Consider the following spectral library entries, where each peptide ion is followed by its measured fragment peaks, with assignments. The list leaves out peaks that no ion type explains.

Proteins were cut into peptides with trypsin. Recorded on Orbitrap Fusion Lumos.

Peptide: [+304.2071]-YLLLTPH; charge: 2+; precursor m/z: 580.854
1) 110.071(11) imm. H
2) 156.076(51) y1
3) 235.118(60) y2-H2O
4) 253.129(62) y2
5) 305.214(5) cleaved tag
6) 336.165(3) y3-H2O
7) 354.177(4) y3
8) 440.283(6) a1
9) 449.248(2) y4-H2O
10) 468.277(38) b1
11) 553.367(5) a2
12) 571.848(5) precursor-H2O++
13) 666.453(9) a3
14) 694.445(100) b3
15) 779.534(6) a4
16) 807.528(48) b4
17) 880.583(4) a5
18) 890.569(13) b5-H2O
19) 908.578(20) b5
Certainty: 98%

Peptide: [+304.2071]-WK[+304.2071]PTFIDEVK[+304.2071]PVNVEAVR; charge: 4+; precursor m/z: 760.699
1) 175.118(35) y1
2) 305.214(37) cleaved tag
3) 311.169(12) PVN internal
4) 345.224(24) y3
5) 462.302(59) b2++
6) 463.298(16) a1
7) 491.293(14) b1
8) 561.357(24) b4++
9) 634.884(28) b5++
10) 687.382(12) y6
11) 691.418(16) b6++
12) 719.766(38) b10+++
13) 748.937(36) b7++
14) 772.458(48) y11++
15) 813.463(34) b8++
16) 829.978(19) y12++
17) 850.506(13) y17+++
18) 883.498(100) y8
19) 899.186(17) b15+++
20) 1010.565(13) y15++
21) 1059.099(44) y16++
22) 1315.798(15) y9
Certainty: 99%